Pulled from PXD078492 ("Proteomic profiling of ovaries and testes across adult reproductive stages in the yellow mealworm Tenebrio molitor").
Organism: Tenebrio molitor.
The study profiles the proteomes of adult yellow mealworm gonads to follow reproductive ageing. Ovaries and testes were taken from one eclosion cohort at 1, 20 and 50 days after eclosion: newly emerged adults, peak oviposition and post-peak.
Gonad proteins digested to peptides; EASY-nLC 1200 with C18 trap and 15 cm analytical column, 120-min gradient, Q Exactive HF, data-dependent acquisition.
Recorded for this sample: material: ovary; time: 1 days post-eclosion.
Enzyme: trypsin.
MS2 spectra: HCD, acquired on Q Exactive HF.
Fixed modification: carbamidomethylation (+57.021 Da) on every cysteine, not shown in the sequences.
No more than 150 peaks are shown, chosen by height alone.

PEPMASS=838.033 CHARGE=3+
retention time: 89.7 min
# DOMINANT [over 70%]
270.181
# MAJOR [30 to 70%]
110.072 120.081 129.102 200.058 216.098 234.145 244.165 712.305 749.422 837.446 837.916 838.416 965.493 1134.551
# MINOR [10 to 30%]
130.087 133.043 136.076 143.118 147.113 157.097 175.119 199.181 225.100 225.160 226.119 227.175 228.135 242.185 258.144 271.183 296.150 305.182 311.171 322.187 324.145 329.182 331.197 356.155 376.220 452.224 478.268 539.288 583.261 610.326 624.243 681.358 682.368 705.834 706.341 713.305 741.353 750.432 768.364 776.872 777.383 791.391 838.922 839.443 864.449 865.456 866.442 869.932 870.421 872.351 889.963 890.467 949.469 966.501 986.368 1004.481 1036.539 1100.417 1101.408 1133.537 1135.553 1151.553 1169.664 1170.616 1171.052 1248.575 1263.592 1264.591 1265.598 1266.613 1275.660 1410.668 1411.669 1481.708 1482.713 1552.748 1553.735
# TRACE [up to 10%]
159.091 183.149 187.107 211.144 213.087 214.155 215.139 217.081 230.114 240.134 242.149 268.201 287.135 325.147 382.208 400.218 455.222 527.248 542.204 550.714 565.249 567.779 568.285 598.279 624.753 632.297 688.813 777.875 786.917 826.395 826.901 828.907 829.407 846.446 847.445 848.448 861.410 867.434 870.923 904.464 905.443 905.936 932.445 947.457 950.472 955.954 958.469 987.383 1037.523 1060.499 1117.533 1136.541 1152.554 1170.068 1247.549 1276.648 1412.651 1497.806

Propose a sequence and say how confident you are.
HWSTAECNNFNDATDGTIFSPK
Estimated probability: 0.99

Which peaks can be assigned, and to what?
147.11: y1+, 244.17: y2+, 331.20: y3+, 478.27: y4+, 749.42: y7+, 864.45: y8+, 965.49: y9+, 1036.54: y10+, 1151.55: y11+, 1265.60: y12+, 1412.65: y13+, 324.15: b2+, 583.26: b5+, 712.31: b6+, 986.37: b8+, 1100.42: b9+, 550.71: b9++, 624.24: b10++, 129.10: y1-H2O+, 130.09: y1-NH3+, 157.10: y3-H2O++, 846.45: y8-H2O+, 1133.54: y11-H2O+, 567.78: y11-NH3++, 1248.58: y12-NH3+, 565.25: b5-H2O+, 542.20: b9-NH3++, 296.15: a2+, 110.07: imm(H), 120.08: imm(F), 133.04: imm(C(cam)), 159.09: imm(W), 325.15: b2+ 13C, 568.29: y11-NH3++ 13C, 713.31: b6+ 13C, 847.45: y8-H2O+ 13C, 848.45: y8-H2O+ 13C2, 865.46: y8+ 13C, 966.50: y9+ 13C, 1152.55: y11+ 13C

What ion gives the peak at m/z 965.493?
m/z 965.493 corresponds to y9+, i.e. the last 9 residues (TDGTIFSPK), charge 1+.

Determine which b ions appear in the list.
b2, b5, b6, b8, b9 and b10.

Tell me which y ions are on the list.
y1, y2, y3, y4, y7, y8, y9, y10, y11, y12 and y13.

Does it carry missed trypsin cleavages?
No missed cleavages.